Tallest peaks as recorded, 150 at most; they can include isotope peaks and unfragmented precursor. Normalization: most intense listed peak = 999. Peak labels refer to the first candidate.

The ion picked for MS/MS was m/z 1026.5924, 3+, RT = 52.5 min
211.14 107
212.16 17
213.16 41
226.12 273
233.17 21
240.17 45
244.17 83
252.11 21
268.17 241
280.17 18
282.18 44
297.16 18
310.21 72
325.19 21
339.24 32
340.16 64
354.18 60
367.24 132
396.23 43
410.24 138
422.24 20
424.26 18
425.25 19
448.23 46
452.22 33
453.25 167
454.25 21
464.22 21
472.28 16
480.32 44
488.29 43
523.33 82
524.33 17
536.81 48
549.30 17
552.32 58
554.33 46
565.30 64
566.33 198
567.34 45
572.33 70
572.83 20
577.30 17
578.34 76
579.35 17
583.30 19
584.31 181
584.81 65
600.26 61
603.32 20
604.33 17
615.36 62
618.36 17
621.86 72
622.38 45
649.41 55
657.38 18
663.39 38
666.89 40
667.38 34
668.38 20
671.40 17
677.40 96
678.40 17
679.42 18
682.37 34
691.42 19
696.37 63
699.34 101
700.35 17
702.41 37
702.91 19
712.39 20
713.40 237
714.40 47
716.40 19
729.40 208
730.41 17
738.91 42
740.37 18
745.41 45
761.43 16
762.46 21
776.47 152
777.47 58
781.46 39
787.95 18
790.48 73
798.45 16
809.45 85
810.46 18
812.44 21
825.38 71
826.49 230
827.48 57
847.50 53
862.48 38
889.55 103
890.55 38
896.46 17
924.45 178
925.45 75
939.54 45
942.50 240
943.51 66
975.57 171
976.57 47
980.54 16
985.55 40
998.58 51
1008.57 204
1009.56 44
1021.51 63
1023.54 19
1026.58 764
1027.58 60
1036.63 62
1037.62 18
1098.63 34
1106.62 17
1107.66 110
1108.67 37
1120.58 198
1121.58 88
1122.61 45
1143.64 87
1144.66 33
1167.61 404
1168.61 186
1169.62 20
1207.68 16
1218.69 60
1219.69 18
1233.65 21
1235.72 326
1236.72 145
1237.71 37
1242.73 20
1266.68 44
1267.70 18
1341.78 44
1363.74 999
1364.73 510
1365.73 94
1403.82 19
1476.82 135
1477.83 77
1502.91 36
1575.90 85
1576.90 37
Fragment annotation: [(1363.74, "y12+"), (1364.73, "y12+ isotope"), (1167.61, "y10+"), (1235.72, "b11+"), (226.12, "int(PQ)"), (268.17, "int(PAV)"), (942.50, "y8+"), (713.40, "b6+"), (826.49, "b7+"), (566.33, "int(PQNIL)"), (1168.61, "y10+ isotope"), (584.31, "y10++"), (453.25, "int(LPQN)"), (1236.72, "b11+ isotope"), (410.24, "int(PLAQ)"), (1476.82, "y13+"), (367.24, "int(PAVV)"), (1107.66, "b10+"), (211.14, "int(LP)"), (699.34, "int(PEIMEV)"), (1365.73, "y12+ 2nd isotope"), (1575.90, "y14+"), (809.45, "b7-NH3+"), (244.17, "y2+"), (1477.83, "y13+ isotope"), (310.21, "int(VLP)"), (943.51, "y8+ isotope"), (584.81, "y10++ isotope"), (565.30, "int(PQPEI)"), (696.37, "b6-NH3+"), (1036.63, "b9+"), (1218.69, "b11-NH3+"), (827.48, "b7+ isotope"), (714.40, "b6+ isotope"), (567.34, "int(PQNIL) isotope"), (1266.68, "y11+"), (480.32, "int(PAVVL)"), (282.18, "int(PLA)"), (396.23, "int(QPAV)"), (738.91, "y13++"), (213.16, "int(VL)"), (663.39, "int(PQNILP)"), (1576.90, "y14+ isotope"), (1237.71, "b11+ 2nd isotope"), (682.37, "y12++"), (452.22, "int(PQPE)"), (454.25, "int(LPQN) isotope"), (325.19, "int(VPQ)"), (233.17, "a2+"), (422.24, "int(PVPQ)"), (603.32, "y5+"), (1169.62, "y10+ 2nd isotope"), (1403.82, "b13+"), (583.30, "b5-NH3+"), (716.40, "y6+"), (1219.69, "b11-NH3+ isotope"), (810.46, "b7-NH3+ isotope"), (297.16, "int(AQP)"), (700.35, "int(PEIMEV) isotope"), (472.28, "y4+")]
Rank 1: FLPQNILPLAQPAVVLPVPQPEIMEVPK (confident)
Mods: none; Formula: C146H237N33O37S; Precursor error: +5.0 ppm; Matched intensity: 57%; Cleavages seen: 16 of 27; Measured neutral mass: 3076.755 Da; Order not fixed by the main ion series: F1-I6, P8-L9, P12-A13, P19-Q20, P21-E22, E25-V26, P27-K28

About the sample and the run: Sampled organism(s): Homo sapiens. The sample: material: breast milk. Fragmentation technique: HCD.